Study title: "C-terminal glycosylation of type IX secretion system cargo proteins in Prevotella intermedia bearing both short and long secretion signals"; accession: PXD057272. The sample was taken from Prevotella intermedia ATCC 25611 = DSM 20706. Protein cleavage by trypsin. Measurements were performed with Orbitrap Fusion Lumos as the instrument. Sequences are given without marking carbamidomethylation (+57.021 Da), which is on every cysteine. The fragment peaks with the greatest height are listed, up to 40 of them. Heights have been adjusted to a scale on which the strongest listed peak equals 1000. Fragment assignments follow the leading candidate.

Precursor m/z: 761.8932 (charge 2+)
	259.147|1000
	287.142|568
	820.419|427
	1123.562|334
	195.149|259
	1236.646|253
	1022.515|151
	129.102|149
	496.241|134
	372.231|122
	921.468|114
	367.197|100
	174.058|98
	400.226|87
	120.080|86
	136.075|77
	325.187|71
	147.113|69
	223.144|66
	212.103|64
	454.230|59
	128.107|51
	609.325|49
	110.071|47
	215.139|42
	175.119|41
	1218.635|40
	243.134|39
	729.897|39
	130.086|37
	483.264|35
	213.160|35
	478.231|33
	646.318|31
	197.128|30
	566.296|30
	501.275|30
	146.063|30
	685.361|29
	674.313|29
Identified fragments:
* 147.113 = y(1)
* 367.197 = y(3)
* 496.241 = y(4)
* 609.325 = y(5)
* 820.419 = y(7)
* 921.468 = y(8)
* 1022.515 = y(9)
* 1123.562 = y(10)
* 1236.646 = y(11)
* 174.058 = b(1)
* 287.142 = b(2)
* 400.226 = b(3)
* 501.275 = b(4)
* 129.102 = y(1)-H2O
* 130.086 = y(1)-NH3
* 478.231 = y(4)-H2O
* 1218.635 = y(11)-H2O
* 483.264 = b(4)-H2O
* 685.361 = b(6)-H2O
* 146.063 = a(1)
* 259.147 = a(2)
* 372.231 = a(3)
* 197.128 = internal LT-H2O
* 212.103 = internal PN
* 215.139 = internal LT
* 243.134 = internal IE
* 325.187 = internal PNI
* 454.230 = internal PNIE
* 674.313 = internal PNIEGY
* 136.075 = Y immonium
Suggested sequence: [+42.0106]-MILTTTPNIEGYK (high, 99%)
Modifications: acetylation on the N-terminus | Precursor mass error: -2.0 ppm | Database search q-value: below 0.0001 | Order not fixed by the main ion series: P7-N8, G11-Y12